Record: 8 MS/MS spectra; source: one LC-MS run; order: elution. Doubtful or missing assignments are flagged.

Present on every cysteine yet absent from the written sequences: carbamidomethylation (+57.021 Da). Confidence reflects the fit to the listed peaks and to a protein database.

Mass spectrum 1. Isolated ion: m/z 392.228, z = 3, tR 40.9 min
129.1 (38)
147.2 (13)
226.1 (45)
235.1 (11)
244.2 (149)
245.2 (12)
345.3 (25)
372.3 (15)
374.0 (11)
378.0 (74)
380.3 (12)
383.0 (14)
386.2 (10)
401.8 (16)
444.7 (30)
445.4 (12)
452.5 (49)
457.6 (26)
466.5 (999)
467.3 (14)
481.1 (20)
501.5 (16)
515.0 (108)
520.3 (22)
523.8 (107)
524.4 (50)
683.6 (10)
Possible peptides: {"[+43.0058]-IRGYRIEPK": "leaning, 80%", "none of these": "doubtful, 20%"}
Marked peaks: 244.2 y2 | 345.3 b5^2 | 466.5 b7^2 | 515.0 b8^2 | 226.1 y2-18

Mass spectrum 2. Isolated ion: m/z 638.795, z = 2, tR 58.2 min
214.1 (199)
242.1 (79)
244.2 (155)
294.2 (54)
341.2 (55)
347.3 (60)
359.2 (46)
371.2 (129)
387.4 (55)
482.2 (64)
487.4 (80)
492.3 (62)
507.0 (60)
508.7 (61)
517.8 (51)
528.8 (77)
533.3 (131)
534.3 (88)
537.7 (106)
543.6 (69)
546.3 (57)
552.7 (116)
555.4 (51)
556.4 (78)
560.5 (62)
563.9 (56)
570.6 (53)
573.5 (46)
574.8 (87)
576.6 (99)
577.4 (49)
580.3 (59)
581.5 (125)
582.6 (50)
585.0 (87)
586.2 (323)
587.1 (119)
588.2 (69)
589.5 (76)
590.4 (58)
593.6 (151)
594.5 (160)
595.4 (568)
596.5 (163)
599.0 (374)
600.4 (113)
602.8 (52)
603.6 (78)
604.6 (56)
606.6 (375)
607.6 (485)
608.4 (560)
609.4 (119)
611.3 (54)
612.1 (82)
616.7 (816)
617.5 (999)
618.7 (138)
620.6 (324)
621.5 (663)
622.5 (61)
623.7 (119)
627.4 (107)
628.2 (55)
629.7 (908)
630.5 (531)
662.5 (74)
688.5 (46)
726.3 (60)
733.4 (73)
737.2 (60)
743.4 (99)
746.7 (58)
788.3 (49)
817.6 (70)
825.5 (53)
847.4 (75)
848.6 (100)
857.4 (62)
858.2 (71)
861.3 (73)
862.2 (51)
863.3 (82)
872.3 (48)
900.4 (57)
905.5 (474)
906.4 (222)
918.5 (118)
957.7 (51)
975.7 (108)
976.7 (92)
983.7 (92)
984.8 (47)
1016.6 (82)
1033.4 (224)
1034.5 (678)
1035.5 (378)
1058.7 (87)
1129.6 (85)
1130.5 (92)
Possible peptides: {"[+43.0058]-ETAAALCSADPK": "doubtful, 35%", "none of these": "leaning, 65%"}
Marked peaks: 244.2 y2 | 359.2 y3 | 552.7 y11^2 | 487.4 b5 | 600.4 b6 | 847.4 b8 | 918.5 b9 | 1033.4 b10 | 1130.5 b11 | 341.2 y3-18 | 900.4 b9-18 | 629.7 precursor-18^2

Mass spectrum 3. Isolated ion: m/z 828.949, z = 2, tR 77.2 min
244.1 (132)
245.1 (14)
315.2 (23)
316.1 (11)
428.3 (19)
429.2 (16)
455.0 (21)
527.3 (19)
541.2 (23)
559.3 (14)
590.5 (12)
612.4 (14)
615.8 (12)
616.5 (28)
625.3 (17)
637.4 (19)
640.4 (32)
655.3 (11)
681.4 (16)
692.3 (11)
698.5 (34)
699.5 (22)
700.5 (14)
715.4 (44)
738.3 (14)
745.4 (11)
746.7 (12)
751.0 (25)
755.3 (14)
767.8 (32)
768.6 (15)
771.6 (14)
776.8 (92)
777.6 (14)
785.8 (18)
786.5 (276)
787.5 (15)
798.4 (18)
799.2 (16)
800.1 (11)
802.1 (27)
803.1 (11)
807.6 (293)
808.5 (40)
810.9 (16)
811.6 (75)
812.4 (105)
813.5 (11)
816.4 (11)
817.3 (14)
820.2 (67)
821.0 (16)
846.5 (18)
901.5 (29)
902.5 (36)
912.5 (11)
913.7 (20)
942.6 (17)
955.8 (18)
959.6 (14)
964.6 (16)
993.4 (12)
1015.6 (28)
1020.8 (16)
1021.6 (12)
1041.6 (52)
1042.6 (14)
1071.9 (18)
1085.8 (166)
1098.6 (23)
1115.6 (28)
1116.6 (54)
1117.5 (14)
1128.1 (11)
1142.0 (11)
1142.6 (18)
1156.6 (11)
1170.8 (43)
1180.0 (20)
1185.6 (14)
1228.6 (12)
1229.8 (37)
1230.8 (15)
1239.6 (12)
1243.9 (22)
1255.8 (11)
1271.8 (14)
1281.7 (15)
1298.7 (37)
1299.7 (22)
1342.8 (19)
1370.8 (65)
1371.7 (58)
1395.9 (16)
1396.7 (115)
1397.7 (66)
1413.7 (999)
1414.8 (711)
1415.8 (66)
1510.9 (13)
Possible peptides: {"[+43.0058]-ITRGQVLTEGSIDPK": "leaning, 80%", "none of these": "doubtful, 20%"}
Marked peaks: 244.1 y2 | 616.5 y6 | 751.0 y14^2 | 698.5 b6 | 811.6 b7 | 1098.6 b10 | 1298.7 b12 | 1413.7 b13 | 1396.7 b13-17 | 820.2 precursor-18^2 | 1299.7 b12+i | 1397.7 b13-17+i | 1414.8 b13+i

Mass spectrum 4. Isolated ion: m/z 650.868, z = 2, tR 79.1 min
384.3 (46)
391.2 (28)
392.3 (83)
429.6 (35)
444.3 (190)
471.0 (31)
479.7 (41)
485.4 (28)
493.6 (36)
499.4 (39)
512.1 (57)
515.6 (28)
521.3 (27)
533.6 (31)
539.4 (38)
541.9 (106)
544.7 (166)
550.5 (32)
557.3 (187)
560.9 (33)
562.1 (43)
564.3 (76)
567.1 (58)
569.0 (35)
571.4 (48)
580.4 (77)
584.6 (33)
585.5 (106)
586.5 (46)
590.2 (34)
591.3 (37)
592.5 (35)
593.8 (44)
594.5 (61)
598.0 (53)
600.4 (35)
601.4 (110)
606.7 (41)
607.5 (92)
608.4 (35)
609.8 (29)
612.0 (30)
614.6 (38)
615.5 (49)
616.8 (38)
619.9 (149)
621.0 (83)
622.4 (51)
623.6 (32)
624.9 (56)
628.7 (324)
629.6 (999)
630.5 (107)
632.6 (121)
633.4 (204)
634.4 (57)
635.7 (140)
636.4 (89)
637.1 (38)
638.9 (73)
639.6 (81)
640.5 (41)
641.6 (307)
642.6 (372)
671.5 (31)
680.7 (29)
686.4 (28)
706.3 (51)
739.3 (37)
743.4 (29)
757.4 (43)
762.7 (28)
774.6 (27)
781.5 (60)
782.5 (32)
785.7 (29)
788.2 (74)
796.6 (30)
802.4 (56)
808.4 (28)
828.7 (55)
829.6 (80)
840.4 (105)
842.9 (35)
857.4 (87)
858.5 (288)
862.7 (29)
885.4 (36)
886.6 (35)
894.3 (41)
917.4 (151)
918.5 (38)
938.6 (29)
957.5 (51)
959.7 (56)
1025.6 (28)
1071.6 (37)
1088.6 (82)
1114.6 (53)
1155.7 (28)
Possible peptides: {"IVK[+43.0058]DMNLPLSK": "fairly confident, 90%"}
Cleavages seen: 6 of 10 | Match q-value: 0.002
Marked peaks: 444.3 y4 | 557.3 y5 | 671.5 y6 | 802.4 y7 | 917.4 y8 | 1088.6 y9 | 384.3 b3 | 857.4 b7 | 539.4 y5-18 | 585.5 y10-18^2 | 840.4 b7-17 | 641.6 precursor-18^2 | 918.5 y8+i

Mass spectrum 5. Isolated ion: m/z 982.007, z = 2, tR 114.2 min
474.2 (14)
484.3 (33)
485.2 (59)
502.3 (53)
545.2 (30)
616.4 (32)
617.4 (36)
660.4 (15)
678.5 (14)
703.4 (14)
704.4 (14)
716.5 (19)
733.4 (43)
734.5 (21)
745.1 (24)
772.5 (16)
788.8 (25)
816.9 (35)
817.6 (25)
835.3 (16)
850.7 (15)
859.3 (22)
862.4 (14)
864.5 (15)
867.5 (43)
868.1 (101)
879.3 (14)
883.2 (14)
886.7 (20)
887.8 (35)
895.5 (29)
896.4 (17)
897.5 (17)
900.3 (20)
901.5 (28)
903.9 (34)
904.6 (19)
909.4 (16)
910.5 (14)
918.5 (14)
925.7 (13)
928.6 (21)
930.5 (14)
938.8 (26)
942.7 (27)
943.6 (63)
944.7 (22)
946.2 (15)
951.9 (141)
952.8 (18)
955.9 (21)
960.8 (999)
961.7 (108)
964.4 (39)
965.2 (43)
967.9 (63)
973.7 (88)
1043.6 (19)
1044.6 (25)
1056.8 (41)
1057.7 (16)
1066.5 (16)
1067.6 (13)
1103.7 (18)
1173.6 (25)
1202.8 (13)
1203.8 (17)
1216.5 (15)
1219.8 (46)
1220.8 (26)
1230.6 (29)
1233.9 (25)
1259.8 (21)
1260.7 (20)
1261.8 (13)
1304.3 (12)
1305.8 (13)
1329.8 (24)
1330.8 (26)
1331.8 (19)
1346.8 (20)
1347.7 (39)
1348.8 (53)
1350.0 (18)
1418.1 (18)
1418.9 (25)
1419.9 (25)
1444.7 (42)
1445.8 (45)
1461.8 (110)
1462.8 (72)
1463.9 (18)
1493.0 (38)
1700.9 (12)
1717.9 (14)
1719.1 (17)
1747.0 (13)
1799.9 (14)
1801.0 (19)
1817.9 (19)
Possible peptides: {"[+43.0058]-WTGGGIEYIGRIDQQVK": "fairly confident, 90%"}
Cleavages seen: 6 of 16 | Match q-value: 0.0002
Marked peaks: 617.4 y5 | 943.6 y8 | 1056.8 y9 | 1219.8 y10 | 1348.8 y11 | 867.5 y16^2 | 1346.8 b12 | 1330.8 y11-18 | 484.3 b5-18 | 1329.8 b12-17 | 1444.7 b13-17 | 1461.8 b13 or y12 | 944.7 y8+i | 1057.7 y9+i | 1220.8 y10+i | 1350.0 y11+i | 1445.8 b13-17+i

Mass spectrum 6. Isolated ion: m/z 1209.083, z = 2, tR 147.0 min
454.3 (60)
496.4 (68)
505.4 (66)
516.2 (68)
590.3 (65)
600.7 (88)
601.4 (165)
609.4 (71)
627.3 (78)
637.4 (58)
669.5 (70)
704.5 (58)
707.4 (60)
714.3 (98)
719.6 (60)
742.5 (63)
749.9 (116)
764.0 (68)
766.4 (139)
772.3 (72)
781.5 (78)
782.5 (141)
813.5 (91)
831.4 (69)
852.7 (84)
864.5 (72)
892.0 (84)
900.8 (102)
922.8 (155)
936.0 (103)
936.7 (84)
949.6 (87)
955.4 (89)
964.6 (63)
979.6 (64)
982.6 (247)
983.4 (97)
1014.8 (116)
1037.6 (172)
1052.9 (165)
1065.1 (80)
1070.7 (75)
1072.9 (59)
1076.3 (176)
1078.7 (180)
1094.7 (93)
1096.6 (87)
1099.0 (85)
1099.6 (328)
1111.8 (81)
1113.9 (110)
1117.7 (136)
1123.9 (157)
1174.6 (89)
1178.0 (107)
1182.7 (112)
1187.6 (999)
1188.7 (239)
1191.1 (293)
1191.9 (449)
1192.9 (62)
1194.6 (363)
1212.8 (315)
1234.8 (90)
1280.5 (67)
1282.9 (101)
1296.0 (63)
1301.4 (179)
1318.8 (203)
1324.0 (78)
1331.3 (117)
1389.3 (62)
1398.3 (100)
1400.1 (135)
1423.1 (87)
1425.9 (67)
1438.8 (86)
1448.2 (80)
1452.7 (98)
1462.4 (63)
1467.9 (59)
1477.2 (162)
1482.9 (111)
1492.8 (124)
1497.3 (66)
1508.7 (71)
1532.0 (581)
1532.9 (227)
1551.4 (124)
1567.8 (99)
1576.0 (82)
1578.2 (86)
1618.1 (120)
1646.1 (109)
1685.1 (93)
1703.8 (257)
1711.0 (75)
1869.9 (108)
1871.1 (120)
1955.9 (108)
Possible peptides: {"[+43.0058]-VDMVLIQQEIPEETVDEVCK": "tentative, 40%", "none of these": "tentative, 60%"}
Marked peaks: 979.6 y8 | 1318.8 y11 | 1576.0 y13 | 1703.8 y14 | 852.7 y14^2 | 601.4 b5 | 1099.6 b9 | 1212.8 b10 | 1438.8 b12 | 1567.8 b13 | 1187.6 y10-18 | 1194.6 b10-18 | 1188.7 y10-18+i

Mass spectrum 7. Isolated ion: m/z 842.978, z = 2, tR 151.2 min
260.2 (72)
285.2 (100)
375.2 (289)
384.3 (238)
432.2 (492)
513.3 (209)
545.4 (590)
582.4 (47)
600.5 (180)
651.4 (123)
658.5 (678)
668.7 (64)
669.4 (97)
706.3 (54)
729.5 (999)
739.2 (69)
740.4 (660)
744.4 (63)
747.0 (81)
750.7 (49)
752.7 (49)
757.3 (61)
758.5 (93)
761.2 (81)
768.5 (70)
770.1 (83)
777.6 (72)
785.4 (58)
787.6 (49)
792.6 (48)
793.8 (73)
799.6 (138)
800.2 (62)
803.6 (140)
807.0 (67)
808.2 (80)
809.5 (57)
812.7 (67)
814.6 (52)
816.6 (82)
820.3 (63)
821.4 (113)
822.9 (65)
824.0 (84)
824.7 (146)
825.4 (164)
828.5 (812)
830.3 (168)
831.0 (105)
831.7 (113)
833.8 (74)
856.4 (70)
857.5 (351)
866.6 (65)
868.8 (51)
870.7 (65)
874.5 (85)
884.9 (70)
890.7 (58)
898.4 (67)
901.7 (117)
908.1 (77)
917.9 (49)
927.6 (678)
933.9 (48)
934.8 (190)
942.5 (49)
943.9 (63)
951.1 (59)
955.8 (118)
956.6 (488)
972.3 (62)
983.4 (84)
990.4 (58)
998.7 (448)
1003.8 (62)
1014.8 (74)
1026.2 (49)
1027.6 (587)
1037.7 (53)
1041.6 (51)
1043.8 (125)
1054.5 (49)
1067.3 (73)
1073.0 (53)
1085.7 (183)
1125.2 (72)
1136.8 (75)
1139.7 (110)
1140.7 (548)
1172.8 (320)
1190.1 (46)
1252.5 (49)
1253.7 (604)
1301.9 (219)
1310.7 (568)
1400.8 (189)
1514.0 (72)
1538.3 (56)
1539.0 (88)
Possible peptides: {"[+43.0058]-QIVESSAVVAILGDLK": "fairly confident, 90%"}
Cleavages seen: 15 of 15 | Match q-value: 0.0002
Marked peaks: 260.2 y2 | 375.2 y3 | 432.2 y4 | 545.4 y5 | 658.5 y6 | 729.5 y7 | 828.5 y8 | 927.6 y9 | 998.7 y10 | 1085.7 y11 | 1172.8 y12 | 1301.9 y13 | 651.4 y13^2 | 1400.8 y14 | 1514.0 y15 | 285.2 b2 | 384.3 b3 | 513.3 b4 | 600.5 b5 | 758.5 b7 | 857.5 b8 | 956.6 b9 | 1027.6 b10 | 1140.7 b11 | 1253.7 b12 | 1310.7 b13 | 1539.0 b15 | 582.4 b5-18 | 669.4 b6-18 | 740.4 b7-18

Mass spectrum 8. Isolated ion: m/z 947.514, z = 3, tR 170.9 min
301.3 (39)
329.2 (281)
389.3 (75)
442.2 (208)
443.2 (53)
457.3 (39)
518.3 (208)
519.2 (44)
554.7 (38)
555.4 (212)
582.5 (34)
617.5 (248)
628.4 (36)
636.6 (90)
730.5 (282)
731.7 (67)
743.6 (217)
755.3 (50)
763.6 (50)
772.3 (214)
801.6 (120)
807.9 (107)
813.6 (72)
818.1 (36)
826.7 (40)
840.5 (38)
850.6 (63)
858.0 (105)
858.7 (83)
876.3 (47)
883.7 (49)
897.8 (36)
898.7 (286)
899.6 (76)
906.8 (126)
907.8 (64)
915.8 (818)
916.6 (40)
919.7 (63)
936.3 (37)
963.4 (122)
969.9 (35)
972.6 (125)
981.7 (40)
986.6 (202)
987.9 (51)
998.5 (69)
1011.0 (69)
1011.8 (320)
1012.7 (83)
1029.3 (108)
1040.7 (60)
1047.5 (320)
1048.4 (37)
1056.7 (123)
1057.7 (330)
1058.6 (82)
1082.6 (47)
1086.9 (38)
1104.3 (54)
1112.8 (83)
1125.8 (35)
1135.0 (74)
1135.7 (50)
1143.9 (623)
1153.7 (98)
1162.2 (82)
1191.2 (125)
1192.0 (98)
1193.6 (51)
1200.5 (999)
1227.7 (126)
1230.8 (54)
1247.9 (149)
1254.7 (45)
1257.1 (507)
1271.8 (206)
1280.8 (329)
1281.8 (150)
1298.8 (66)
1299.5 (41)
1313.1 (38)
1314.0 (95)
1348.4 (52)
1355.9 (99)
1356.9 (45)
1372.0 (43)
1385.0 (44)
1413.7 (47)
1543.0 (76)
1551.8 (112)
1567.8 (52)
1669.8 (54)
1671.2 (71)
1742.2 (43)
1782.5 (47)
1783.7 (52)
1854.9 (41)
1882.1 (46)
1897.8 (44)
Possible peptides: {"[+43.0058]-TAILIDDIIDTAGTITLAANALVENGAK": "fairly confident, 90%"}
Cleavages seen: 17 of 27 | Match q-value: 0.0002
Marked peaks: 389.3 y4 | 518.3 y5 | 617.5 y6 | 730.5 y7 | 801.6 y8 | 986.6 y10 | 1057.7 y11 | 1271.8 y13 | 636.6 y13^2 | 1385.0 y14 | 743.6 y15^2 | 1543.0 y16 | 772.3 y16^2 | 858.0 y18^2 | 1143.9 y23^2 | 1200.5 y24^2 | 1257.1 y25^2 | 329.2 b3 | 442.2 b4 | 555.4 b5 | 898.7 b8 | 1227.7 b11 | 1298.8 b12 | 1355.9 b13 | 1112.8 b22^2 | 1162.2 b23^2 | 1040.7 y11-17 | 1254.7 y13-17 | 906.8 y19-18^2 | 1191.2 y24-18^2 | 1247.9 y25-18^2 | 1280.8 b12-18 | 883.7 b17-18^2 | 1047.5 b21-18^2 | 301.3 a3 | 915.8 y19^2 or y9 | 1011.8 b9 or b20-18^2 | 443.2 b4+i | 519.2 y5+i | 899.6 b8+i | 1058.6 y11+i | 1281.8 b12-18+i | 1356.9 b13+i

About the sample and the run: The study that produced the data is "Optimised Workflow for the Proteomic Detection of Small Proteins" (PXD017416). The sample was obtained from Bacillus subtilis subsp. subtilis str. 168. Conditions of this sample: strain: 168 trp+; material: cells; extract: Lys-C digest; method: LTQ Orbitrap Elite, CID. Fragmentation technique: CID. MS2 resolution: low (0.5 m/z tolerance).